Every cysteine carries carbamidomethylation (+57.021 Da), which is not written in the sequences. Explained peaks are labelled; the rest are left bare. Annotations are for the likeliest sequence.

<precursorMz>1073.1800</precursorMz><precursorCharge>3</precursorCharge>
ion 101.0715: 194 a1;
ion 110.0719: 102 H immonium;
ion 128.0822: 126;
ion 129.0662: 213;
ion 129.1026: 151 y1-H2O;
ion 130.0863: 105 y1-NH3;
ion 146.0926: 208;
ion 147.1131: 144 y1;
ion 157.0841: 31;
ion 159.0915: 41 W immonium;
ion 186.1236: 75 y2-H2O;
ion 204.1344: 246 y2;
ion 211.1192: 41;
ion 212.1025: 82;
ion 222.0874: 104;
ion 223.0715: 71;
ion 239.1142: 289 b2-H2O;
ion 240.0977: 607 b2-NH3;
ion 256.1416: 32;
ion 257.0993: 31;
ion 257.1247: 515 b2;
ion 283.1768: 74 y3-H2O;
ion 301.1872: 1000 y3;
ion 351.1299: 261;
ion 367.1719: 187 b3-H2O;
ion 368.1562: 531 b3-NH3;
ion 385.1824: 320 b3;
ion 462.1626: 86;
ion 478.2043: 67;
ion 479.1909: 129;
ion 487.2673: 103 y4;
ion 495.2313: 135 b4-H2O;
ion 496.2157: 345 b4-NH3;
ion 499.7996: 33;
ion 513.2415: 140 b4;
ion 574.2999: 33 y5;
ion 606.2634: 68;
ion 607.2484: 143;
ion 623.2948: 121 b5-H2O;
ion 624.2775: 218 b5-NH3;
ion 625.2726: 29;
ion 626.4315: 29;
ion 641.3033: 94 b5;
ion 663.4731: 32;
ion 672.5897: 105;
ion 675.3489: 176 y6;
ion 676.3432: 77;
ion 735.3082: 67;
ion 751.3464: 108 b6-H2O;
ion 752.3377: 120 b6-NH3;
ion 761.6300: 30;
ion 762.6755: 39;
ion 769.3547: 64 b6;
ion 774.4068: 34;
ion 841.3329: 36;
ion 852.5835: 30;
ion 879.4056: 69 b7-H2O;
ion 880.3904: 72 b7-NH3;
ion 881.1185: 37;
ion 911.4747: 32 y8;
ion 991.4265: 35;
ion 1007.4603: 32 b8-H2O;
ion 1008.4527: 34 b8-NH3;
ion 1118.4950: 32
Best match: QQQQQQQQQQQQQQQQQQHVTSWPGK isolated at M+1
Reliability: likely
Observed mass: 3216.518 Da (M+1 peak)

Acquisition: The sample was obtained from Homo sapiens. Proteins were cut into peptides with trypsin. Fragmentation used: HCD.